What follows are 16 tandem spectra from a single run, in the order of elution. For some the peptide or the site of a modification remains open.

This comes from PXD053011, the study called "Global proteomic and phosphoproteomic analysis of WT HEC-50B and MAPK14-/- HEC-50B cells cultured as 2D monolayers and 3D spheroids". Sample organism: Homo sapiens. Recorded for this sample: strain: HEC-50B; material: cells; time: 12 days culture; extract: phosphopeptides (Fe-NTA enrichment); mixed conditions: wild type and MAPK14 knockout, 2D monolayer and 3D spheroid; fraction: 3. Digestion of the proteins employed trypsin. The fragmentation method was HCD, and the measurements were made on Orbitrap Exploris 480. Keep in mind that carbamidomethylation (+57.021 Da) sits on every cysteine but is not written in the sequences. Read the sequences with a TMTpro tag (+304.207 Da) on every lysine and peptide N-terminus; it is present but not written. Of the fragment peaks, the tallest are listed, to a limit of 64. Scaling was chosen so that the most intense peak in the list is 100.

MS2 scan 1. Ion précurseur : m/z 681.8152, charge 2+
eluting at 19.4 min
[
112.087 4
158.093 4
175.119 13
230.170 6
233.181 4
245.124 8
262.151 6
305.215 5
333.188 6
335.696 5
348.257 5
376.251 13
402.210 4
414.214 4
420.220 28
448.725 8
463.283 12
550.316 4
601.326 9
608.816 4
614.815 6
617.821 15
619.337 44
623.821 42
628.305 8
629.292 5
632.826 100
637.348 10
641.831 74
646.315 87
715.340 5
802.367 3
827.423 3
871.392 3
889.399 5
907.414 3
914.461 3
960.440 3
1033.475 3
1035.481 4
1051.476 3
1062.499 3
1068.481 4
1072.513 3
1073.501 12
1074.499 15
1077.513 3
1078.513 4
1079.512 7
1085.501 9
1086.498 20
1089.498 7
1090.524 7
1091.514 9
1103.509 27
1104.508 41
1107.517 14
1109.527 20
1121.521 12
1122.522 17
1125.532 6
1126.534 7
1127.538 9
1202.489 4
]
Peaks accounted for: 175.119 (y1) | 262.151 (y2) | 333.188 (y3) | 420.220 (y4) | 646.315 (y6) | 376.251 (b1) | 463.283 (b2) | 550.316 (b3) | 158.093 (y1-NH3) | 245.124 (y2-NH3) | 402.210 (y4-H2O) | 628.305 (y6-H2O) | 629.292 (y6-NH3) | 715.340 (y7-H3PO4) | 802.367 (y8-H3PO4) | 889.399 (y9-H3PO4) | 619.337 (b4-H3PO4) | 1090.524 (b9-H3PO4) | 348.257 (a1) | 632.826 (precursor-H3PO4++) | 112.087 (imm R-NH3) | 305.215 (cleaved tag)
Sequences that fit:
* ASSS[Phospho]PESASR: confident, 99%
Formula: C45[13C]7H89N14[15N]2O24P
Calculated monoisotopic mass: 1361.6149 Da
Backbone bonds with an ion: 8 of 9

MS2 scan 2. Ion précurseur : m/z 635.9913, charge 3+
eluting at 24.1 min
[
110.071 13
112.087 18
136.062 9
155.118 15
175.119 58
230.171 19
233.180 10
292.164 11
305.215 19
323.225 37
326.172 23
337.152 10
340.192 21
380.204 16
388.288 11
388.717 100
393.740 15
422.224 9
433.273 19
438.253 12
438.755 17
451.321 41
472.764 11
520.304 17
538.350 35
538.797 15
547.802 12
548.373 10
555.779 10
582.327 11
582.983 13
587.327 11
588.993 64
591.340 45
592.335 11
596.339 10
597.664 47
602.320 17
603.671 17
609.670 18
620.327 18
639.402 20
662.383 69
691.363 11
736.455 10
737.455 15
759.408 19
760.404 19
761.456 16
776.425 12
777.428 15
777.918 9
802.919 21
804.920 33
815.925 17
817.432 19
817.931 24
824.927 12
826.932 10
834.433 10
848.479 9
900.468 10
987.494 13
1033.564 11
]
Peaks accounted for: 175.119 (y1) | 582.327 (y4) | 340.192 (y5++) | 776.425 (y6) | 388.717 (y6++) | 433.273 (b1) | 520.304 (b2) | 591.340 (b3) | 662.383 (b4) | 761.456 (b5) | 848.479 (b6) | 759.408 (y6-NH3) | 380.204 (y6-NH3++) | 817.432 (b13-H3PO4++) | 602.320 (int. PPHNR) | 110.071 (imm H) | 112.087 (imm R-NH3) | 305.215 (cleaved tag) | 817.931 (b13-H3PO4++ 13C)
Sequences that fit:
* QSAAVSTT[Phospho]PPHNRR: leaning, 80%
* QSAAVST[Phospho]TPPHNRR: doubtful, 15%
Localization is not certain.

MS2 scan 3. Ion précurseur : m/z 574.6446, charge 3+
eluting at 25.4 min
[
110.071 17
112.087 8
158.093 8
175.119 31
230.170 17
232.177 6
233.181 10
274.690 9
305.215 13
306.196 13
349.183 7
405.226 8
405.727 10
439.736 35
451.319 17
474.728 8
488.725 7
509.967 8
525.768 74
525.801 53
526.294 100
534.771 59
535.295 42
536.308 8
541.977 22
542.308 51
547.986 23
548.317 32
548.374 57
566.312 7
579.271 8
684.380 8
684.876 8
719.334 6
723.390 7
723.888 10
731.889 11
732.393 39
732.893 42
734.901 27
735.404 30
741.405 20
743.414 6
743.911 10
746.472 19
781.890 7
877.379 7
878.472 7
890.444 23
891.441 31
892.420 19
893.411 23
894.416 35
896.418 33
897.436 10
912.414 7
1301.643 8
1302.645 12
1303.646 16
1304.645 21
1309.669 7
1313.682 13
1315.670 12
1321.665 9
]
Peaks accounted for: 451.319 (y1) | 548.374 (y2) | 274.690 (y2++) | 746.472 (y4) | 535.295 (y6++) | 566.312 (b3) | 405.226 (b5++) | 488.725 (b6++) | 878.472 (b6-H3PO4) | 439.736 (b6-H3PO4++) | 112.087 (imm R-NH3) | 305.215 (cleaved tag)
Sequences that fit:
* SSSSRS[Phospho]PTPK: fairly confident, 95%
Formula: C57[13C]14H123N16[15N]4O26P
Calculated monoisotopic mass: 1720.9006 Da
Backbone bonds with an ion: 6 of 9

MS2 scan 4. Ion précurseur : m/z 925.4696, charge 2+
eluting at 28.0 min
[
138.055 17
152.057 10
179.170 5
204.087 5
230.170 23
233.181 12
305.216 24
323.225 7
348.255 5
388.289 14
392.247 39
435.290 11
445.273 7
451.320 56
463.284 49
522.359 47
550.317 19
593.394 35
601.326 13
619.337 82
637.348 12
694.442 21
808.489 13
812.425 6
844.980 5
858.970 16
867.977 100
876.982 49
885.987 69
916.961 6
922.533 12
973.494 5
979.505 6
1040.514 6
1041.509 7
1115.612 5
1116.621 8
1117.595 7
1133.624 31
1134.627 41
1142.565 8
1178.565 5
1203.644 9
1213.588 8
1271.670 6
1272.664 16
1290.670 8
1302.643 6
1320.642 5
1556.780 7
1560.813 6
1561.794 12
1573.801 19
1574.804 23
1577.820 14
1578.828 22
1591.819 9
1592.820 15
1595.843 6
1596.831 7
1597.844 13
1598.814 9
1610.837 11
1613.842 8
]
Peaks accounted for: 451.320 (y1) | 522.359 (y2) | 593.394 (y3) | 694.442 (y4) | 808.489 (y5) | 922.533 (y6) | 1133.624 (y8) | 392.247 (b1) | 463.284 (b2) | 550.317 (b3) | 1115.612 (y8-H2O) | 445.273 (b2-H2O) | 619.337 (b4-H3PO4) | 435.290 (a2) | 916.961 (precursor-NH3++) | 305.216 (cleaved tag) | 1134.627 (y8 13C)
Sequences that fit:
* SASS[Phospho]PNNNTAAK: confident, 99%
Formula: C61[13C]14H127N18[15N]4O29P
Calculated monoisotopic mass: 1848.9228 Da
Backbone bonds with an ion: 10 of 11

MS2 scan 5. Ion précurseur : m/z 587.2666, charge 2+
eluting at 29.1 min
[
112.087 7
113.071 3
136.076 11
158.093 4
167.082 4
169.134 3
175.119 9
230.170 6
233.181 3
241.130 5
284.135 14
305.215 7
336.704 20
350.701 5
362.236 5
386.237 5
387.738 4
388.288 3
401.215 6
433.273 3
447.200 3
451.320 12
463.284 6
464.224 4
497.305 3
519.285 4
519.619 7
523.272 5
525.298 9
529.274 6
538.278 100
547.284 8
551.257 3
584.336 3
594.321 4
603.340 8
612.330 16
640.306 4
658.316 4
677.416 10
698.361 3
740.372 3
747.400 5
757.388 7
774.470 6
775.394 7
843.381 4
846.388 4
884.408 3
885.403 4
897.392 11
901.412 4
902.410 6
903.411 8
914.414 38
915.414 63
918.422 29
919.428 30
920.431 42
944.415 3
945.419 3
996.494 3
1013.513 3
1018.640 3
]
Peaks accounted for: 175.119 (y1) | 362.236 (b1) | 525.298 (b2) | 612.330 (b3) | 775.394 (b4) | 158.093 (y1-NH3) | 464.224 (y4-H3PO4) | 551.257 (y5-H3PO4) | 594.321 (b3-H2O) | 757.388 (b4-H2O) | 497.305 (a2) | 584.336 (a3) | 747.400 (a4) | 538.278 (precursor-H3PO4++) | 112.087 (imm R-NH3) | 136.076 (imm Y) | 305.215 (cleaved tag)
Sequences that fit:
* GYSYGS[Phospho]R: leaning, 70%

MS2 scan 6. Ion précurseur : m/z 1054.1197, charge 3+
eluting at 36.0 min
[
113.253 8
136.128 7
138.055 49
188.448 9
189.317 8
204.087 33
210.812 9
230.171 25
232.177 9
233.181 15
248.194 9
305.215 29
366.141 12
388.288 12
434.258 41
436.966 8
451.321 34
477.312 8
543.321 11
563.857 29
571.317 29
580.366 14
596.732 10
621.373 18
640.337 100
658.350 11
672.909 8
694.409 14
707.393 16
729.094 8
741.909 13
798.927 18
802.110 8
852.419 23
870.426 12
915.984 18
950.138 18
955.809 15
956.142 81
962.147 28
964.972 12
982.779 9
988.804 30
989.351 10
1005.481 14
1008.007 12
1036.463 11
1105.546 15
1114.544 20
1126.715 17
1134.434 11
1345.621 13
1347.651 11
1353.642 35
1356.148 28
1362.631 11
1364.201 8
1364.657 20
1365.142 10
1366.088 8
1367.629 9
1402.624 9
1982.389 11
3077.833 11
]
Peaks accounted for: 451.321 (y1) | 580.366 (y2) | 694.409 (y3) | 1126.715 (y4) | 563.857 (y4++) | 621.373 (y5++) | 707.393 (y7++) | 964.972 (y11++) | 434.258 (b1) | 571.317 (b2) | 741.909 (y8-H3PO4++) | 798.927 (y9-H3PO4++) | 915.984 (y11-H3PO4++) | 640.337 (b3-H3PO4) | 852.419 (b5-H3PO4) | 1134.434 (b7-H3PO4) | 543.321 (a2) | 305.215 (cleaved tag)
Sequences that fit:
* EHS[Phospho]PDS[Phospho]DAYNS[Phospho]GDDKNEK: leaning, 80%
* EHSPDS[Phospho]DAY[Phospho]NS[Phospho]GDDKNEK: doubtful, 15%
Localization is not certain.

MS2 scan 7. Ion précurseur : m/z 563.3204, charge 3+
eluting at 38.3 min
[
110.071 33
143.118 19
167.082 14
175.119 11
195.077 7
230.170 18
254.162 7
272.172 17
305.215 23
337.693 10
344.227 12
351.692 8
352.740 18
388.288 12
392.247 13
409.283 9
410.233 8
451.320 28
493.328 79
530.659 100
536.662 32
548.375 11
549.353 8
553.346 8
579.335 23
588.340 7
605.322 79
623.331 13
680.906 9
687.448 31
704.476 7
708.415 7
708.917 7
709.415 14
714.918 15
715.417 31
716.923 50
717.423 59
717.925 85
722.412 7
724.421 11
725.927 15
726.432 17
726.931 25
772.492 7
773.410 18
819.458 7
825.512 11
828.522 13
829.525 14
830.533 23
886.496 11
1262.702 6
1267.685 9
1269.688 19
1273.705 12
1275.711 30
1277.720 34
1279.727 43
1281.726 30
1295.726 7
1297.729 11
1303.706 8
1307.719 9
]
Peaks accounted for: 451.320 (y1) | 704.476 (y3) | 352.740 (y3++) | 409.283 (y4++) | 493.328 (y6++) | 392.247 (b1) | 687.448 (y3-NH3) | 344.227 (y3-NH3++) | 605.322 (b4-H3PO4) | 773.410 (b6-H3PO4) | 886.496 (b7-H3PO4) | 530.659 (precursor-H3PO4+++) | 305.215 (cleaved tag)
Sequences that fit:
* SSGS[Phospho]PALPRK: fairly confident, 90%
* SS[Phospho]GSPALPRK: doubtful, 10%
Localization is not certain.
Formula: C58[13C]14H125N16[15N]4O23P
Calculated monoisotopic mass: 1686.9315 Da
Backbone bonds with an ion: 5 of 9

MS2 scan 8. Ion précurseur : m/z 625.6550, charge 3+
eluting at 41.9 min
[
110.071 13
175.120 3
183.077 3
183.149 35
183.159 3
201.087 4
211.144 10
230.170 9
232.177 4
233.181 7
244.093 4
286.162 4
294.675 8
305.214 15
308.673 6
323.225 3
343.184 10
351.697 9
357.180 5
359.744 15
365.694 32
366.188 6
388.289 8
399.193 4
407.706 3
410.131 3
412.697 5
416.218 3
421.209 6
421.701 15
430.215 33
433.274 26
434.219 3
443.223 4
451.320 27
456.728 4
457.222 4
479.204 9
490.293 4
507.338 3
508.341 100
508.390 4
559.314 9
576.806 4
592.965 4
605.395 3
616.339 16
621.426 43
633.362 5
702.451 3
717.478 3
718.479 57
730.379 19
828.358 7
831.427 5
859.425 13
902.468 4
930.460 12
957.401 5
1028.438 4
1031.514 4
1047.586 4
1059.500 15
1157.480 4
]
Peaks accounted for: 451.320 (y1) | 508.341 (y2) | 621.426 (y3) | 718.479 (y4) | 359.744 (y4++) | 433.274 (b1) | 490.293 (b2) | 828.358 (b5) | 957.401 (b6) | 1028.438 (b7) | 1157.480 (b8) | 559.314 (b3-H3PO4) | 616.339 (b4-H3PO4) | 730.379 (b5-H3PO4) | 859.425 (b6-H3PO4) | 930.460 (b7-H3PO4) | 1059.500 (b8-H3PO4) | 183.077 (int. EA-H2O) | 183.149 (int. PL-CO) | 201.087 (int. EA) | 211.144 (int. PL) | 244.093 (int. NE) | 305.214 (cleaved tag)
Sequences that fit:
* QGS[Phospho]GNEAEPLGK: confident, 99%
Formula: C64[13C]14H130N17[15N]4O29P
Calculated monoisotopic mass: 1873.9432 Da
Backbone bonds with an ion: 9 of 11

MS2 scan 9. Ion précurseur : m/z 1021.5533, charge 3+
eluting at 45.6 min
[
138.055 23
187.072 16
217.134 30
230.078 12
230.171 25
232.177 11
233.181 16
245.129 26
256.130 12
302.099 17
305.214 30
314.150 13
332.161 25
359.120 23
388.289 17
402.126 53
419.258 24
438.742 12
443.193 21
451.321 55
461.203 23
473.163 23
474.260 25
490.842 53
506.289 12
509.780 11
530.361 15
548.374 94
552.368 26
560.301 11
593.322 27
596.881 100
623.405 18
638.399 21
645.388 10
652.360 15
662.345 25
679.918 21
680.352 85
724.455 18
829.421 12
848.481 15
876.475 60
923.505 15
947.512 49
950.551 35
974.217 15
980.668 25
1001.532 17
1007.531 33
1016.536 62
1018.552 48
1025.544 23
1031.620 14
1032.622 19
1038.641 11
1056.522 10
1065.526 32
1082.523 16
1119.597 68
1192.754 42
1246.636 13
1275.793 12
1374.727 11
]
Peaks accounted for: 451.321 (y1) | 548.374 (y2) | 980.668 (y3) | 490.842 (y3++) | 1192.754 (y5) | 596.881 (y5++) | 923.505 (y11++) | 419.258 (b1) | 506.289 (b2) | 593.322 (b3) | 680.352 (b4) | 876.475 (b6) | 947.512 (b7) | 1018.552 (b8) | 1119.597 (b9) | 1374.727 (b12) | 530.361 (y2-H2O) | 1275.793 (y6-H3PO4) | 638.399 (y6-H3PO4++) | 662.345 (b4-H2O) | 1001.532 (b8-NH3) | 652.360 (a4) | 848.481 (a6) | 256.130 (int. PAS) | 645.388 (int. PDK) | 305.214 (cleaved tag)
Sequences that fit:
* NSSSPVAATPASVNTT[Phospho]PDKPK selected as M+1: confident, 98%
Formula: C111[13C]21H221N28[15N]6O45P
Calculated monoisotopic mass: 3060.6314 Da
Backbone bonds with an ion: 14 of 20

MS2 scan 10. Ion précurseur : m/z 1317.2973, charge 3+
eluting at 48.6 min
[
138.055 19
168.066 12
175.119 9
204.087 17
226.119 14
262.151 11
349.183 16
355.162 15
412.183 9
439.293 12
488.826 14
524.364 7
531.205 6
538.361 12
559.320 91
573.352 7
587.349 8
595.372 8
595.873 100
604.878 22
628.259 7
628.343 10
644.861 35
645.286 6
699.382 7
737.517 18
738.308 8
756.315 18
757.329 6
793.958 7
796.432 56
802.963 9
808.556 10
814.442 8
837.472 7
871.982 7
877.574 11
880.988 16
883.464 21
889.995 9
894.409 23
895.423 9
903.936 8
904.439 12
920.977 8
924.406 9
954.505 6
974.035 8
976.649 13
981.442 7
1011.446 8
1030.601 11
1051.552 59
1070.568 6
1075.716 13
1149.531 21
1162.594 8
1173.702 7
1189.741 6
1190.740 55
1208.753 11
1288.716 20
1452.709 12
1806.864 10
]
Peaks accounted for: 175.119 (y1) | 262.151 (y2) | 349.183 (y3) | 559.320 (y5) | 894.409 (y8) | 981.442 (y9) | 1149.531 (y11) | 737.517 (b1) | 808.556 (b2) | 587.349 (b5++) | 1288.716 (b6) | 644.861 (b6++) | 628.343 (y6-H3PO4) | 699.382 (y7-H3PO4) | 796.432 (y8-H3PO4) | 883.464 (y9-H3PO4) | 954.505 (y10-H3PO4) | 1051.552 (y11-H3PO4) | 1452.709 (y15-H3PO4) | 1806.864 (y18-H3PO4) | 903.936 (y18-H3PO4++) | 877.574 (b3-H3PO4) | 439.293 (b3-H3PO4++) | 976.649 (b4-H3PO4) | 488.826 (b4-H3PO4++) | 1075.716 (b5-H3PO4) | 538.361 (b5-H3PO4++) | 1190.740 (b6-H3PO4) | 595.873 (b6-H3PO4++) | 802.963 (b10-H3PO4++) | 889.995 (b12-H3PO4++) | 974.035 (b14-H3PO4++) | 226.119 (int. PQ) | 355.162 (int. PQE) | 412.183 (int. PQEG) | 628.259 (int. PQEGSE) | 904.439 (y18-H3PO4++ 13C)
Sequences that fit:
* KAS[Phospho]VVDPSTESSPAPQEGSEQPASPAS[Phospho]PLSSR selected as M+1: confident, 99%
Formula: C148[13C]14H266N40[15N]4O65P2
Calculated monoisotopic mass: 3947.8688 Da
Backbone bonds with an ion: 11 of 31

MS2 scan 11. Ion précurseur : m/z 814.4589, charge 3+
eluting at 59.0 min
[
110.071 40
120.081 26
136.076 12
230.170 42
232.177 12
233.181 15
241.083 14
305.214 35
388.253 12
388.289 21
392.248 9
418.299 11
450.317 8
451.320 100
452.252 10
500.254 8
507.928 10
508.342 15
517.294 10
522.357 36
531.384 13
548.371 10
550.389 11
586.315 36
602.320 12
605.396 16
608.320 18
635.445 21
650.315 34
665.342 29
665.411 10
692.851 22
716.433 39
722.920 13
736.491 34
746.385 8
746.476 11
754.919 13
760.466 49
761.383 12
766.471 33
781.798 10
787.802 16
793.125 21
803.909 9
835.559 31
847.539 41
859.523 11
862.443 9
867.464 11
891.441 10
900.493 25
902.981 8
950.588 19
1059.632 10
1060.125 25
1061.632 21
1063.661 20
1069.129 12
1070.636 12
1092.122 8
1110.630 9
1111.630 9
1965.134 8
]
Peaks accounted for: 451.320 (y1) | 522.357 (y2) | 635.445 (y3) | 736.491 (y4) | 835.559 (y5) | 950.588 (y6) | 1063.661 (y7) | 847.539 (y10++) | 452.252 (b1) | 746.385 (b7++) | 803.909 (b8++) | 517.294 (b2-CH4SO) | 650.315 (b3-H3PO4) | 754.919 (b8-H3PO4++) | 781.798 (precursor-H3PO4+++) | 793.125 (precursor-CH4SO+++) | 859.523 (int. PTKLD) | 305.214 (cleaved tag)
Sequences that fit:
* M[Oxidation]ES[Phospho]PTKLDVTLAK: confident, 99%
Formula: C86[13C]21H185N18[15N]6O34PS
Calculated monoisotopic mass: 2440.3470 Da
Backbone bonds with an ion: 9 of 12

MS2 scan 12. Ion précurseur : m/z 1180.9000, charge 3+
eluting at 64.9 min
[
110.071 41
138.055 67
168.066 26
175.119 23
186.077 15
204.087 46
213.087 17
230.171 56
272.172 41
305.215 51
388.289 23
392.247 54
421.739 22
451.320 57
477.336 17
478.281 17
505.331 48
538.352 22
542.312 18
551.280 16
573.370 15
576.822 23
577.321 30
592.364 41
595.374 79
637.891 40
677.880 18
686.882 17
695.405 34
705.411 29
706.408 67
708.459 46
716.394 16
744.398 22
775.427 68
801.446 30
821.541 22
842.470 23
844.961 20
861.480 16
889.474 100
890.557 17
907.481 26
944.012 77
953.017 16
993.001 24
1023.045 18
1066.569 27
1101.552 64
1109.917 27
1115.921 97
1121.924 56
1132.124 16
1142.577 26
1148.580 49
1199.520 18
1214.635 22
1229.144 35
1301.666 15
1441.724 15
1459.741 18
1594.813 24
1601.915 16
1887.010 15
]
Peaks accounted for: 175.119 (y1) | 716.394 (y6) | 705.411 (b4) | 842.470 (b5) | 421.739 (b5++) | 478.281 (b6++) | 542.312 (b7++) | 576.822 (b8-H3PO4++) | 110.071 (imm H) | 305.215 (cleaved tag) | 577.321 (b8-H3PO4++ 13C)
Sequences that fit:
* IAESHLQS[Phospho]ISNLNENQASEEEDELGELR selected as M+2: tentative, 55%

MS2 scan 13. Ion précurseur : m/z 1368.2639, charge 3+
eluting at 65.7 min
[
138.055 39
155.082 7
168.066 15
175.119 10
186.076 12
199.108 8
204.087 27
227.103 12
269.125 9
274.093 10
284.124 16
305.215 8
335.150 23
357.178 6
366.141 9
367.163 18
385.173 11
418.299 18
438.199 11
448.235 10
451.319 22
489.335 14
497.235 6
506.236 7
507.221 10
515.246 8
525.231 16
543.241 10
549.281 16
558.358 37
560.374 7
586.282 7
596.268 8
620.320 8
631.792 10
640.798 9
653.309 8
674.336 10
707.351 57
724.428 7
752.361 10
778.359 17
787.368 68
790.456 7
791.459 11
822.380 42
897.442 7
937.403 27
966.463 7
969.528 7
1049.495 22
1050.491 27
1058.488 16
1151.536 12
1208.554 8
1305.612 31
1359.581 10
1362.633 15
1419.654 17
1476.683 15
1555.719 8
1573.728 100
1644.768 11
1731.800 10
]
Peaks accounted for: 175.119 (y1) | 335.150 (y2) | 448.235 (y3) | 549.281 (y4) | 620.320 (y5) | 707.351 (y6) | 822.380 (y7) | 937.403 (y8) | 1050.491 (y9) | 1151.536 (y10) | 1208.554 (y11) | 1305.612 (y12) | 653.309 (y12++) | 1362.633 (y13) | 1419.654 (y14) | 1476.683 (y15) | 1573.728 (y16) | 787.368 (y16++) | 1644.768 (y17) | 1731.800 (y18) | 1058.488 (y22++) | 418.299 (b1) | 489.335 (b2) | 897.442 (b6) | 596.268 (y11-NH3++) | 1555.719 (y16-H2O) | 778.359 (y16-H2O++) | 558.358 (b3-H3PO4) | 966.463 (b7-H3PO4) | 155.082 (int. PG) | 199.108 (int. PE-CO) | 227.103 (int. PE) | 269.125 (int. PGGG) | 284.124 (int. PEG) | 357.178 (int. TSAP) | 385.173 (int. PEGT) | 543.241 (int. PEGTSA) | 305.215 (cleaved tag)
Sequences that fit:
* LAS[Phospho]PSGS[Phospho]TSS[Phospho]GLEVVAPEGTSAPGGGPGTLDDSATICR: doubtful, 35%
* LAS[Phospho]PSGS[Phospho]TS[Phospho]SGLEVVAPEGTSAPGGGPGTLDDSATICR: doubtful, 30%
* LAS[Phospho]PSGS[Phospho]T[Phospho]SSGLEVVAPEGTSAPGGGPGTLDDSATICR: doubtful, 15%
* LAS[Phospho]PSGST[Phospho]SS[Phospho]GLEVVAPEGTSAPGGGPGTLDDSATICR: doubtful, 5%
Localization is not certain.

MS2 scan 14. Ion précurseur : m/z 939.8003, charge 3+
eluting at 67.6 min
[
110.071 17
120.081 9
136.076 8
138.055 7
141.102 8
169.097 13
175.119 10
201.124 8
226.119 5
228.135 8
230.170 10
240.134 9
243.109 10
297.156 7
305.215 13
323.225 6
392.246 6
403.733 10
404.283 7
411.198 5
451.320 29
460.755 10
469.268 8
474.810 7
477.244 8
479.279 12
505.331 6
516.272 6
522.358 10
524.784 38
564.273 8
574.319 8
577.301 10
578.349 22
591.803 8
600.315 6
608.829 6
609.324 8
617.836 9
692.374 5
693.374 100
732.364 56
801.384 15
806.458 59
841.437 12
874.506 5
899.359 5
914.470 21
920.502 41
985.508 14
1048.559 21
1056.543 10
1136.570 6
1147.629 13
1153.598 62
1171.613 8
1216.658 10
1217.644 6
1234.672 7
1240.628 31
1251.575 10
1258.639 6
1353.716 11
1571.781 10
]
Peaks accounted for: 175.119 (y1) | 477.244 (y4) | 564.273 (y5) | 732.364 (y7) | 899.359 (y8) | 1251.575 (y12) | 392.246 (b1) | 479.279 (b2) | 578.349 (b3) | 693.374 (b4) | 806.458 (b5) | 920.502 (b6) | 1048.559 (b7) | 1147.629 (b8) | 801.384 (y8-H3PO4) | 914.470 (y9-H3PO4) | 985.508 (y10-H3PO4) | 1056.543 (y11-H3PO4) | 1153.598 (y12-H3PO4) | 577.301 (y12-H3PO4++) | 1240.628 (y13-H3PO4) | 1353.716 (y14-H3PO4) | 1571.781 (y16-H3PO4) | 1216.658 (b9-H2O) | 1217.644 (b9-NH3) | 141.102 (int. PA-CO) | 169.097 (int. PA) | 201.124 (int. LS) | 228.135 (int. LN) | 240.134 (int. PAA) | 243.109 (int. NQ) | 305.215 (cleaved tag)
Sequences that fit:
* SSVDLNQVSMLSPAALS[Phospho]PASSSQR selected as M+1: confident, 99%
Formula: C108[13C]7H196N31[15N]2O44PS
Calculated monoisotopic mass: 2815.3748 Da
Backbone bonds with an ion: 14 of 23

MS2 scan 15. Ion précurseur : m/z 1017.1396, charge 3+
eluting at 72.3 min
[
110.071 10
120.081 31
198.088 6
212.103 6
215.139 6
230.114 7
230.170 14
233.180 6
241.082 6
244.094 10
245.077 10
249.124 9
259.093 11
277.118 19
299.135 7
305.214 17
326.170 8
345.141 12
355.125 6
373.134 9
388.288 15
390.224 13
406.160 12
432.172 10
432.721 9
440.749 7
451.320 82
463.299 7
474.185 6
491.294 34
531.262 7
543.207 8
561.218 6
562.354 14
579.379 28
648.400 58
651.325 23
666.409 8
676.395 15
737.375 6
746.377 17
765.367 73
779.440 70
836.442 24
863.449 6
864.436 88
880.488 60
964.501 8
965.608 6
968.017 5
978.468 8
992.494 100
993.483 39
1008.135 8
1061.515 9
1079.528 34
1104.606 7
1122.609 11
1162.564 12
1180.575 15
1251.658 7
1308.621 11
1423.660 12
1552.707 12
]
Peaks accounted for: 451.320 (y1) | 579.379 (y2) | 746.377 (y3) | 978.468 (y5) | 491.294 (b1) | 651.325 (b2) | 765.367 (b3) | 864.436 (b4) | 992.494 (b5) | 1079.528 (b6) | 1180.575 (b7) | 1423.660 (b9) | 1552.707 (b10) | 562.354 (y2-NH3) | 648.400 (y3-H3PO4) | 779.440 (y4-H3PO4) | 390.224 (y4-H3PO4++) | 880.488 (y5-H3PO4) | 440.749 (y5-H3PO4++) | 1122.609 (y7-H3PO4) | 1251.658 (y8-H3PO4) | 1061.515 (b6-H2O) | 1162.564 (b7-H2O) | 463.299 (a1) | 737.375 (a3) | 836.442 (a4) | 964.501 (a5) | 212.103 (int. TQ-H2O) | 215.139 (int. LT) | 230.114 (int. TQ) | 241.082 (int. EE-H2O) | 244.094 (int. QD) | 245.077 (int. DE) | 249.124 (int. EF-CO) | 259.093 (int. EE) | 277.118 (int. EF) | 345.141 (int. TQD) | 355.125 (int. QDE-H2O) | 373.134 (int. QDE) | 406.160 (int. EFE) | 432.172 (int. STQD) | 474.185 (int. TQDE) | 120.081 (imm F) | 305.214 (cleaved tag)
Sequences that fit:
* WCNVQSTQDEFEELTMS[Phospho]QK selected as M+1: confident, 99%
Formula: C115[13C]14H201N28[15N]4O46PS2
Calculated monoisotopic mass: 3047.3903 Da
Backbone bonds with an ion: 13 of 18

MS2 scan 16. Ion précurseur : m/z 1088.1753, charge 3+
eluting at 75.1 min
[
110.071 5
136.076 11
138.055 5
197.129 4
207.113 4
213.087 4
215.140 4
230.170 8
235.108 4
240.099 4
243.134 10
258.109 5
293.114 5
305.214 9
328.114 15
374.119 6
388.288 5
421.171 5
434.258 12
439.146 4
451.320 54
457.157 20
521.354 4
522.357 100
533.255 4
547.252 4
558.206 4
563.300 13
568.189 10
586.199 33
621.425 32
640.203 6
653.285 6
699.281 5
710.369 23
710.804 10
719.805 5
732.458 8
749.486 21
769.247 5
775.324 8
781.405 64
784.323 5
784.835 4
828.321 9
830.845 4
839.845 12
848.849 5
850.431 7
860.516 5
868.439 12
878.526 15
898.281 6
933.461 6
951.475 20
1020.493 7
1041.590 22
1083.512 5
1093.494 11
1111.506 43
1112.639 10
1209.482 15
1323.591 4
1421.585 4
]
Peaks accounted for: 451.320 (y1) | 522.357 (y2) | 621.425 (y3) | 749.486 (y4) | 878.526 (y5) | 1041.590 (y6) | 434.258 (b1) | 563.300 (b2) | 710.369 (b3) | 781.405 (b4) | 868.439 (b5) | 1209.482 (b7) | 732.458 (y4-NH3) | 860.516 (y5-H2O) | 850.431 (b5-H2O) | 951.475 (b6-H3PO4) | 1111.506 (b7-H3PO4) | 1323.591 (b9-H3PO4) | 207.113 (int. AY-CO) | 213.087 (int. PD) | 215.140 (int. EI-CO) | 235.108 (int. AY) | 240.099 (int. EQ-H2O) | 243.134 (int. EI) | 258.109 (int. EQ) | 293.114 (int. YE) | 328.114 (int. PDD) | 374.119 (int. DEE) | 421.171 (int. YEQ) | 457.157 (int. PDDE) | 586.199 (int. PDDEE) | 699.281 (int. PDDEEI) | 136.076 (imm Y) | 305.214 (cleaved tag)
Sequences that fit:
* EEFAST[Phospho]CPDDEEIELAYEQVAK selected as M+1: fairly confident, 95%
Formula: C126[13C]14H216N27[15N]4O53PS
Calculated monoisotopic mass: 3260.4969 Da
Backbone bonds with an ion: 12 of 21